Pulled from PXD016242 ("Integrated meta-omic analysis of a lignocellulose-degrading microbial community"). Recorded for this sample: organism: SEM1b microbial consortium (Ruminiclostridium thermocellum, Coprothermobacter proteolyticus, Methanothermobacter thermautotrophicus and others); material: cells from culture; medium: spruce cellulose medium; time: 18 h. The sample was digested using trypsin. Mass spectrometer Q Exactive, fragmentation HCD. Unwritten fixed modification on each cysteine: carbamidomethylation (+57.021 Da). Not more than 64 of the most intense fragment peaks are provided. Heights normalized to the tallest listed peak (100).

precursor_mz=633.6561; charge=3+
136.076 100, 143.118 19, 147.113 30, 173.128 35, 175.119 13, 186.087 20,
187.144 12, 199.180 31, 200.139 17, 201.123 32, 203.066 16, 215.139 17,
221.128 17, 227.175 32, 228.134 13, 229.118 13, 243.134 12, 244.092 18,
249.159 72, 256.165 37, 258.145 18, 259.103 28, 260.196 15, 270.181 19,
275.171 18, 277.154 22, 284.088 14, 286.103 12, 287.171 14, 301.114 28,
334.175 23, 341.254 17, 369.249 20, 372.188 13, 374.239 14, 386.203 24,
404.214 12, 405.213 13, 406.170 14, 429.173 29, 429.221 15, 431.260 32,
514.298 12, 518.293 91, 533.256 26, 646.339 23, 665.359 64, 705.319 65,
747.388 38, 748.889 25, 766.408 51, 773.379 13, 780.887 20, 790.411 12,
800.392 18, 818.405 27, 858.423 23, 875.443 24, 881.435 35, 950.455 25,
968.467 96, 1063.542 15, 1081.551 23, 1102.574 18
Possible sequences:
1. LYGAGQDLLSDTFSGNIK: 0.99
Molecular formula: C84H131N21O29
Theoretical neutral mass: 1897.9422 Da
Precursor error: +2.3 ppm
Share of listed intensity explained: 67%
Cleavages seen: 14 of 17
Protein: Fructose-1,6-bisphosphate aldolase/phosphatase (fbp, A0A7J4MVX9)
Organism: Methanothermobacter thermautotrophicus
Peak labels:
136.076: imm Y
147.113: y1
173.128: internal-LS-CO
186.087: internal-GQ
199.180: internal-LL-CO
200.139: internal-NI-CO
201.123: internal-LS
203.066: internal-SD
227.175: internal-LL
228.134: internal-NI
229.118: internal-DL
244.092: internal-QD
249.159: a2
259.103: internal-SGN
260.196: y2
277.154: b2
301.114: internal-GQD
334.175: b3
372.188: internal-SGNI
374.239: y3
405.213: b4
406.170: internal-FSGN
431.260: y4
518.293: y5
665.359: y6
705.319: b7
766.408: y7
790.411: a8
800.392: b8-H2O
818.405: b8
881.435: y8
950.455: y9-H2O
968.467: y9
1063.542: y10-H2O
1081.551: y10
Apparently also in the isolation window: VGVIIGSGIGGIQTLEEQK, charge 3, m/z 633.36; its peaks: b3 256.165, y2 275.171, b4 369.249, y3 404.214, y4 533.256, y5 646.339, y6 747.388, y7 875.443, y10 1102.574